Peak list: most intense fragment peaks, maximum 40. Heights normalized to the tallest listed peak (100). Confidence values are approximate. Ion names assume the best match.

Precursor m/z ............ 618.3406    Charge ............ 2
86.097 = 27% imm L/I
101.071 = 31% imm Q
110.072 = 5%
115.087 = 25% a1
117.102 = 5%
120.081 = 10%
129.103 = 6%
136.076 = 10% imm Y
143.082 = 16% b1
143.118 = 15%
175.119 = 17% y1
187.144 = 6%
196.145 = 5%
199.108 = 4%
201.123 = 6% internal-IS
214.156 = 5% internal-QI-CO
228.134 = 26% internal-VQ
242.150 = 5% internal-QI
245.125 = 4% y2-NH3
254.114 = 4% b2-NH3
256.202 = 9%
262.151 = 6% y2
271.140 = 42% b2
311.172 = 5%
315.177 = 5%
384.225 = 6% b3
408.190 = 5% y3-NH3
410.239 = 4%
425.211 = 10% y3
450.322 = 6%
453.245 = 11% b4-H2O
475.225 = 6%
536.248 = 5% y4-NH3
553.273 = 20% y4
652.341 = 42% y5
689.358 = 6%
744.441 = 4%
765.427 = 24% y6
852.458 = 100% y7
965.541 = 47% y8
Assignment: [Carbamyl]-VQISLVQYSR
Confidence: highly likely
Mods: carbamylation on the N-terminus | Molecular formula: C54H90N16O17 | Error: -0.3 ppm | Matched intensity: 83% | Bond coverage: 9 of 9 | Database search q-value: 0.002 | Organism: Mus musculus | Neutral mass: 1234.667 Da

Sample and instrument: The sample was sourced from Mus musculus. The study asks whether intra-articular senolytic treatment (UBX0101, a p53/MDM2 interaction inhibitor) changes oxidative post-translational modifications (advanced glycation and lipoxidation end products) and protein abundance in knee joint cartilage of young and aged mice with surgically induced osteoarthritis. Young (10 week) and aged (19 month) male mice received anterior cruciate ligament transection and then vehicle or UBX0101 injections, and cartilage proteins were analysed by label-free proteomics. The protein sample was treated with trypsin for digestion. These spectra were measured on Q Exactive HF.